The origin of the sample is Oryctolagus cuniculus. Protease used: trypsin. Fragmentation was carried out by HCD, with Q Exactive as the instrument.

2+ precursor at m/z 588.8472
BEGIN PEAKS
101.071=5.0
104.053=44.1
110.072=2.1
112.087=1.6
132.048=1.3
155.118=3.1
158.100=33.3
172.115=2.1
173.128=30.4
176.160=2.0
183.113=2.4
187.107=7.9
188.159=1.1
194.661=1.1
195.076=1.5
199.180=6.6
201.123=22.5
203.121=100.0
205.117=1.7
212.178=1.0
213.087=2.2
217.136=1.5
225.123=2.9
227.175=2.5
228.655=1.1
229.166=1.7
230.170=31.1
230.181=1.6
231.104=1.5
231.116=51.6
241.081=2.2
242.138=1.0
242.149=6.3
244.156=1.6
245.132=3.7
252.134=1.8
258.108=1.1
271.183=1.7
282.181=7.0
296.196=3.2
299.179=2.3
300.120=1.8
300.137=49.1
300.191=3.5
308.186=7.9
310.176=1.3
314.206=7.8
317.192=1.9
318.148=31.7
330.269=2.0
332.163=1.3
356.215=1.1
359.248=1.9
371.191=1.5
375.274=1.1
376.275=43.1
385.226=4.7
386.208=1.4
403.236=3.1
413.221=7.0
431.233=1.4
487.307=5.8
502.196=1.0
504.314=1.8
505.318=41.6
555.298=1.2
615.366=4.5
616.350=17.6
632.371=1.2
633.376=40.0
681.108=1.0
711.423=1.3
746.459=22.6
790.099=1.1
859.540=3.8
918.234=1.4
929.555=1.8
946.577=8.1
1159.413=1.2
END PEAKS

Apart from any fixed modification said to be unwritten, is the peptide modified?
Yes, it bears a TMT 6/10/11-plex tag on K8.

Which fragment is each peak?
y(1) at 376.275 | y(2) at 505.318 | y(3) at 633.376 | y(4) at 746.459 | y(5) at 859.540 | y(6) at 946.577 | b(2) at 231.116 | b(3) at 318.148 | b(4) at 431.233 | y(1)-NH3 at 359.248 | y(2)-H2O at 487.307 | y(3)-H2O at 615.366 | y(3)-NH3 at 616.350 | y(6)-NH3 at 929.555 | b(3)-H2O at 300.137 | b(4)-H2O at 413.221 | a(2) at 203.121 | a(4) at 403.236 | int. SL-CO at 173.128 | int. SL-H2O at 183.113 | int. VS at 187.107 | int. LL-CO at 199.180 | int. SL at 201.123 | int. LL at 227.175 | int. LQ at 242.149 | int. QE at 258.108 | int. VSL-H2O at 282.181 | int. SLL-H2O at 296.196 | int. VSL at 300.191 | int. SLL at 314.206 | int. LQE at 371.191 | imm(Q) at 101.071 | imm(M) at 104.053 | whole tag at 230.170

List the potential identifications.
MVSLLQEK[+229.1629] [0.99]

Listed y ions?
y1, y2, y3, y4, y5 and y6.

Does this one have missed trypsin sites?
It has none.

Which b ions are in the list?
b2, b3 and b4.